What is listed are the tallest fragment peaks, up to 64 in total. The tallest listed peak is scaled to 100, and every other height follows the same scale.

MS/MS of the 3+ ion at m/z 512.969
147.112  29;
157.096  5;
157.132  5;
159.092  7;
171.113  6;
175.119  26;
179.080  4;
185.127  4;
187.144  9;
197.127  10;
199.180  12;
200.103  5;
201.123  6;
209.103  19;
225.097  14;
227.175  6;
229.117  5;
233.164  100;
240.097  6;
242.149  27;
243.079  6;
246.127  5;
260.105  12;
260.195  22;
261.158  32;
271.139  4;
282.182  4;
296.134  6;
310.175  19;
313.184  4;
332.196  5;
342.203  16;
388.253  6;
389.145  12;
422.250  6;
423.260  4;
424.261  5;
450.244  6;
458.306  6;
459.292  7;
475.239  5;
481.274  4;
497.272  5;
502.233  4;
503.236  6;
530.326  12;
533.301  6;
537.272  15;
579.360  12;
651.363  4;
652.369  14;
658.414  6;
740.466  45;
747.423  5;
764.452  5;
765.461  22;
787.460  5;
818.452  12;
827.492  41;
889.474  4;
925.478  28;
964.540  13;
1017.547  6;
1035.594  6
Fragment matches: 147.112 y1; 260.195 y2; 388.253 y3; 459.292 y4; 530.326 y5; 740.466 y7; 827.492 y8; 964.540 y9; 1035.594 y10; 261.158 b2; 332.196 b3; 233.164 a2; 157.132 LA-CO internal; 171.113 AV internal; 185.127 LA internal; 200.103 AQ internal; 209.103 AH internal; 225.097 HS internal; 242.149 QL internal; 271.139 AAQ internal; 282.182 PLA internal; 296.134 AHS internal; 313.184 AQL internal; 481.274 PLAAQ internal
Rank 1: FLAAVAHSPLAAQLK (90%)
Mods: none; Monoisotopic mass: 1535.8824 Da; Neutral mass: 1535.885 Da; Residues whose order the peaks leave open: F1-L2, A4-V5, P9-L10

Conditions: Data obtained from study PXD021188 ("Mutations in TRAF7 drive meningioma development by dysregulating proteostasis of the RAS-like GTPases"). This one is from Homo sapiens. Sample details: material: primary meningeal cells; extract: tryptic digest, total proteome. Digestion was done with trypsin. Tandem mass spectra were obtained on Q Exactive HF.